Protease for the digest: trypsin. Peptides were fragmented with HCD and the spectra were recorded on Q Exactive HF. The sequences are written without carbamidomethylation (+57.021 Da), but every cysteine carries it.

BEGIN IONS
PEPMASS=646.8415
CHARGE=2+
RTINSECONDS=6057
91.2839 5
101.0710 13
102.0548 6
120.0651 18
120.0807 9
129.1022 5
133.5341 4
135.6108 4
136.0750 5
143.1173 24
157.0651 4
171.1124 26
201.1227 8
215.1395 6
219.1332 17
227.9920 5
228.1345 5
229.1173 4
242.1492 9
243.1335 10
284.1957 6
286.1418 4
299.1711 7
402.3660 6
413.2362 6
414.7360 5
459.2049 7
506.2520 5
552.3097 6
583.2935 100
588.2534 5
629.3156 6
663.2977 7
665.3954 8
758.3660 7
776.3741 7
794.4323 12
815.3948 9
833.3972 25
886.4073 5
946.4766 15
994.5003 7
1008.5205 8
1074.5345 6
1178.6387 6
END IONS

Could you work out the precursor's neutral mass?
Evaluating 2 × (m/z − 1.00728) gives 1291.668 Da.

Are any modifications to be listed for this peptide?
No modification to report.

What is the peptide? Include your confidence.
AVLETDFGLQVT
Chance of being right: 99%

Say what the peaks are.
imm Q (101.0710); y1-18 (102.0548); y1 (120.0651); imm F (120.0807); a2 (143.1173); b2 (171.1124); y2-18 (201.1227); int. LE-28 (215.1395); y2 (219.1332); int. QV (228.1345); int. LQ (242.1492); int. LE (243.1335); b3 (284.1957); int. GLQ (299.1711); b4 (413.2362); int. LETD (459.2049); b6 (629.3156); b7-18 (758.3660); b7 (776.3741); b8-18 (815.3948); b8 (833.3972); b9 (946.4766); b10 (1074.5345)

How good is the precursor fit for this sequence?
Theory gives m/z 646.8403; the error is then +1.9 ppm.

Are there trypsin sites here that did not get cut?
No, none.

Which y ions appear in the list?
y1 and y2.